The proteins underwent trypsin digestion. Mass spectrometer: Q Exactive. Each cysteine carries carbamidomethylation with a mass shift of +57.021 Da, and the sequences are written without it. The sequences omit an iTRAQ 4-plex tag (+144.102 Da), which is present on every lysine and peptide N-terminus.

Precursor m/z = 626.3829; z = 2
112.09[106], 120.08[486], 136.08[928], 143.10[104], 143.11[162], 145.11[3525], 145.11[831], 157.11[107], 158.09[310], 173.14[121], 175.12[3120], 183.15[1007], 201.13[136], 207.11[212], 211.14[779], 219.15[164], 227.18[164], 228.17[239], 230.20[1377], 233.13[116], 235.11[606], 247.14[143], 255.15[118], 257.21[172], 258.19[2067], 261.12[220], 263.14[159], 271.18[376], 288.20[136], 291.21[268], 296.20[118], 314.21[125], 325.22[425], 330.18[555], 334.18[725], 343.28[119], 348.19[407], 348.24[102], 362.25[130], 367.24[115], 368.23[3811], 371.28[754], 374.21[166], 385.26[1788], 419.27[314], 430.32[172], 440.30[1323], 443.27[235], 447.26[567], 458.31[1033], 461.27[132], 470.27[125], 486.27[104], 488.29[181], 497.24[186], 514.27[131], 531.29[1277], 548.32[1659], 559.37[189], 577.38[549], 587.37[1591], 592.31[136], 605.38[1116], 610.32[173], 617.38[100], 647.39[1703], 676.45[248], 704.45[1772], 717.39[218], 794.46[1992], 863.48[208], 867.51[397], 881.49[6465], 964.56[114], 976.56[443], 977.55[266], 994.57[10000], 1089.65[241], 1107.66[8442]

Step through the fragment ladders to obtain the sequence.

The precursor sits at m/z 626.3829 with charge 2+, so the neutral mass is 1250.751 Da.

y series (read from the C-terminus; start 19.018, water plus a proton):
y1 175.12: +156.10 = R
y2 288.20: +113.08 = L/I
y3 385.26: +97.06 = P
y4 548.32: +163.06 = Y
y5 647.39: +99.07 = V
y6 794.46: +147.07 = F
y7 881.49: +87.03 = S
y8 994.57: +113.08 = L/I
Going from the last y ion to the whole peptide (MH+): 257.19 = L/I with the terminal +144.10

Stepping through the b ions from the N-terminus, beginning from a proton (1.007):
b1 258.19: +257.18 = L/I with the terminal +144.10
b2 371.28: +113.09 = L/I
b3 458.31: +87.03 = S
b4 605.38: +147.07 = F
b5 704.45: +99.07 = V
b6 867.51: +163.06 = Y
b7 964.56: +97.05 = P
How far from the last b ion to MH+ minus water? 269.19 = possibly L/I + R (order not shown)

Peptide matched to the spectrum: ILSFVYPIR, computed mass 1250.751 Da. Telling L from I takes more than these masses.

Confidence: almost certain
Peak identities:
m/z 994.57: y8
m/z 881.49: y7
m/z 368.23: y3-NH3
m/z 145.11: tag ion
m/z 175.12: y1
m/z 258.19: b1
m/z 794.46: y6
m/z 385.26: y3
m/z 704.45: b5
m/z 647.39: y5
m/z 548.32: y4
m/z 587.37: b4-H2O
m/z 230.20: a1
m/z 440.30: b3-H2O
m/z 531.29: y4-NH3
m/z 605.38: b4
m/z 458.31: b3
m/z 183.15: internal PI-CO
m/z 136.08: immonium Y
m/z 211.14: internal PI
m/z 371.28: b2
m/z 334.18: internal SFV
m/z 235.11: internal SF
m/z 447.26: internal LSFV
m/z 330.18: internal LSF-H2O
m/z 577.38: a4
m/z 120.08: immonium F
m/z 976.56: y8-H2O
m/z 348.19: internal LSF
m/z 867.51: b6
m/z 271.18: y2-NH3
m/z 158.09: y1-NH3
m/z 977.55: y8-NH3
m/z 676.45: a5
m/z 261.12: internal YP
m/z 207.11: internal SF-CO
m/z 863.48: y7-H2O
m/z 497.24: internal SFVY
m/z 430.32: a3
m/z 374.21: internal YPI
m/z 219.15: internal FV-CO
m/z 263.14: internal VY
m/z 247.14: internal FV
m/z 288.20: y2
m/z 343.28: a2
m/z 233.13: internal YP-CO
m/z 367.24: y3-H2O
m/z 964.56: b7
m/z 157.11: y1-H2O
m/z 112.09: immonium R-NH3
m/z 617.38: precursor-H2O++